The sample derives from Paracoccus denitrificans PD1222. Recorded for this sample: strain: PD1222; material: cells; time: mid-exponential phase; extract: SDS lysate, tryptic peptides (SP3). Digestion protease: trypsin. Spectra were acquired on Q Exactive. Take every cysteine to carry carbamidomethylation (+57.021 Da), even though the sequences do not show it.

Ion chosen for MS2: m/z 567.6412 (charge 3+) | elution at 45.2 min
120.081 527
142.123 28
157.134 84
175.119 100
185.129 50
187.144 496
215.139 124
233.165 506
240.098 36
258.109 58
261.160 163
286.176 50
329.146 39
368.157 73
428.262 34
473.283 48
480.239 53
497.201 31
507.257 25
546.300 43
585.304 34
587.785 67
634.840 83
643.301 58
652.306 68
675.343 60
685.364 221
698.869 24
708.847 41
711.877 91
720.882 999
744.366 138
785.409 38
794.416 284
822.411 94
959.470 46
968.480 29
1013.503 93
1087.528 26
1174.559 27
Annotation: 120.081 = Imm-F, 157.134 = internal-LA-28, 175.119 = y1, 185.129 = internal-LA, 233.165 = a2, 261.160 = b2, 428.262 = internal-ATVR, 473.283 = y4, 507.257 = y9^2, 585.304 = y10^2, 634.840 = y11^2, 685.364 = y12^2, 711.877 = y13-18^2, 720.882 = y13^2, 785.409 = y14-18^2, 794.416 = y14^2, 1013.503 = y9
Likeliest peptide: LFATVRPQGEELANR (confidence 99%)
Source protein: ATP-dependent zinc metalloprotease FtsH (ftsH, A1AZV8) | Neutral mass: 1699.902 Da | Order not fixed by the main ion series: P7-E11, L12-N14
Looks chimeric with: TIAIESGAHFEGSVQR, 3+, precursor 567.96. Ions: 215.139 = b2, 286.176 = b3, 546.300 = y5, 675.343 = y6, 822.411 = y7, 959.470 = y8, 1087.528 = y10, 1174.559 = y11